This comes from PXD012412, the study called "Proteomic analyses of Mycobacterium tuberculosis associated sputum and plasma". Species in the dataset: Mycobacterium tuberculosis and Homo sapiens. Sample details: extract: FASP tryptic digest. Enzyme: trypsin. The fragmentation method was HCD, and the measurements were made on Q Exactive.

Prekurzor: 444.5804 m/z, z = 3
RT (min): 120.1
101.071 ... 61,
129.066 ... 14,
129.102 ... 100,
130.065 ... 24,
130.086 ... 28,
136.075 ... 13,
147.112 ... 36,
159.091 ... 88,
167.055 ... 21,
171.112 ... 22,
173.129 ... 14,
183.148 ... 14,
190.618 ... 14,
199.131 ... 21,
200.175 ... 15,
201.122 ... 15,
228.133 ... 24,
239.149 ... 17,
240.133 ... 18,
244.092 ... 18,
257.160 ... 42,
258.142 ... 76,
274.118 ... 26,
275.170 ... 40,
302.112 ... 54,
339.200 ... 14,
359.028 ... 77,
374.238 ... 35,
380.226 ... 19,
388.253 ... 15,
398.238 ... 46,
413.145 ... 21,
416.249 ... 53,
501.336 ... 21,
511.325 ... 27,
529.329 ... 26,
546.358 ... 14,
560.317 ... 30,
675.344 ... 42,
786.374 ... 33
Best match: KVTSIQDWVQK
Probability correct: 99%
Chemical formula: C60H98N16O18; Monoisotopic mass: 1330.7245 Da; Mass error: -3.8 ppm; Explained intensity: 75%; Bonds covered: 7 of 10; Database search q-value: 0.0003; Protein: Haptoglobin (HP, P00738); Organism: Homo sapiens; Termini: one end was not made by the enzyme
Annotated peaks: {"101.071": "Imm-Q", "129.102": "y1-H2O", "130.086": "y1-NH3", "147.112": "y1", "159.091": "Imm-W", "173.129": "VT-CO internal", "200.175": "a2", "201.122": "VT internal", "228.133": "VQ internal", "244.092": "QD internal", "257.160": "y2-H2O", "258.142": "y2-NH3", "274.118": "DW-CO internal", "275.170": "y2", "302.112": "DW internal", "374.238": "y3", "388.253": "a4", "398.238": "b4-H2O", "416.249": "b4", "501.336": "a5", "511.325": "b5-H2O", "529.329": "b5", "560.317": "y4", "675.344": "y5", "786.374": "y6-NH3"}